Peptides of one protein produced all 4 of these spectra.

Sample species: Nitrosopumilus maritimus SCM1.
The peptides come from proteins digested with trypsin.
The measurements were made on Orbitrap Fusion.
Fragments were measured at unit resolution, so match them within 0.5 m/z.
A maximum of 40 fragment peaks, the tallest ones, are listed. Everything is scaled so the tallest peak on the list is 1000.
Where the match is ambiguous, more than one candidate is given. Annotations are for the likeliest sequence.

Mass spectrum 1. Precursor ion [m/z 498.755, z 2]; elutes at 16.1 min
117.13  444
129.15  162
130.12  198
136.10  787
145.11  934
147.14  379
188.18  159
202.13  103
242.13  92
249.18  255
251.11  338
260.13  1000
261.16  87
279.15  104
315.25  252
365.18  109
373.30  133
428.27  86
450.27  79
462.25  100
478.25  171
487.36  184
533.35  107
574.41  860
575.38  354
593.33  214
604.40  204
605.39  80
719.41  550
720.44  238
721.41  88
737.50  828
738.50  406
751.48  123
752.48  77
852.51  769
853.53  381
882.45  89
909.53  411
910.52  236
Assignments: a(2) at 117.13, y(1)-18 at 129.15, y(1)-17 at 130.12, Y immonium at 136.10, b(2) at 145.11, y(1) at 147.14, b(3)-18 at 242.13, b(3) at 260.13, y(3) at 373.30, y(4) at 487.36, y(5) at 574.41, y(5) 13C at 575.38, y(6) at 737.50, y(6) 13C at 738.50, y(7) at 852.51, y(7) 13C at 853.53, y(8) at 909.53, y(8) 13C at 910.52
Leading candidate: SGDYSNLIK (confidence 99%)

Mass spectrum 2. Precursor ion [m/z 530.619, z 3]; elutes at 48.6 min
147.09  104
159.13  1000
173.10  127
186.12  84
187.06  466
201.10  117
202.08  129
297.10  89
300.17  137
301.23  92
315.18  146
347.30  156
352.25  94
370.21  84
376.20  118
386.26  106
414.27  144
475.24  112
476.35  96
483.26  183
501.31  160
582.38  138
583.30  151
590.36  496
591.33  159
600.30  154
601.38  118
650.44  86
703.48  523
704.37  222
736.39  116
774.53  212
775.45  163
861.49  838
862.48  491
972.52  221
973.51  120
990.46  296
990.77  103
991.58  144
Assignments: y(1) at 147.09, a(2) at 159.13, b(2) at 187.06, b(3) at 300.17, y(3) at 347.30, y(6)^2 at 352.25, b(5)-18 at 483.26, b(5) at 501.31, b(6)-18 at 582.38, b(6)-17 at 583.30, y(5) at 590.36, y(5) 13C at 591.33, b(6) at 600.30, y(6) at 703.48, y(6) 13C at 704.37, y(7) at 774.53, y(8) at 861.49, y(8) 13C at 862.48, y(9) at 990.46
Leading candidate: SVISNVESALNESLK (confidence 99%)

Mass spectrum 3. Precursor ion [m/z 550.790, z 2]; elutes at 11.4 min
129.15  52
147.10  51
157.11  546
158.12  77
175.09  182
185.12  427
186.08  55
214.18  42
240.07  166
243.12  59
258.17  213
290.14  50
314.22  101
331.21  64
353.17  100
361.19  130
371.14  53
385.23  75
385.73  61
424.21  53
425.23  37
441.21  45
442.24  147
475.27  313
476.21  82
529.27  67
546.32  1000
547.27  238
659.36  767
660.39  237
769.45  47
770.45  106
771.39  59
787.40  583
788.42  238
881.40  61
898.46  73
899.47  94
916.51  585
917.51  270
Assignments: a(2) at 157.11, y(1) at 175.09, b(2) at 185.12, y(2) at 290.14, b(3) at 314.22, y(3) at 361.19, y(7)-18^2 at 385.23, b(4)-18 at 424.21, b(4) at 442.24, y(4) at 475.27, y(4) 13C at 476.21, y(5)-17 at 529.27, y(5) at 546.32, y(5) 13C at 547.27, y(6) at 659.36, y(6) 13C at 660.39, y(7)-18 at 769.45, y(7)-17 at 770.45, y(7)-17 13C at 771.39, y(7) at 787.40, y(7) 13C at 788.42, y(8)-17 at 899.47, y(8) at 916.51, y(8) 13C at 917.51
Leading candidate: ALEQIANADR (confidence 99%)

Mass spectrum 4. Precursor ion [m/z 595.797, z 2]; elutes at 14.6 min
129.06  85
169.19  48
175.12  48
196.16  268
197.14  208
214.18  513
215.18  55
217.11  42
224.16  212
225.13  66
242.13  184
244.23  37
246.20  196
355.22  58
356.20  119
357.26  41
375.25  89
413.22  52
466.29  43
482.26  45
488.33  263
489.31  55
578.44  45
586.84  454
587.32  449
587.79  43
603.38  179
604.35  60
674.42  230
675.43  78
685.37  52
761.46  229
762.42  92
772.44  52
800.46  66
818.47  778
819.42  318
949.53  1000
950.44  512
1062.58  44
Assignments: y(1) at 175.12, a(2) at 214.18, b(2)-18 at 224.16, b(2) at 242.13, y(2) at 246.20, b(3)-18 at 355.22, b(3)-17 at 356.20, y(3) at 375.25, b(4)-17 at 413.22, y(9)-18^2 at 466.29, y(4) at 488.33, precursor-18^2 at 586.84, y(5) at 603.38, y(5) 13C at 604.35, y(6) at 674.42, b(7)-18 at 685.37, y(7) at 761.46, y(7) 13C at 762.42, y(8)-18 at 800.46, y(8) at 818.47, y(8) 13C at 819.42, y(9) at 949.53, y(9) 13C at 950.44, y(10) at 1062.58
Leading candidate: QIMGSADIEAR (confidence 99%)

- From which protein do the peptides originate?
  A-type ATP synthase subunit E (atpE, A9A2R1).

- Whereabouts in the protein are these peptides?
  SVISNVESALNESLK (20-34), QIMGSADIEAR (64-74), ALEQIANADR (92-101), SGDYSNLIK (102-110).

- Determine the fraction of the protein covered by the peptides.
  45 of 198 residues; coverage 23%.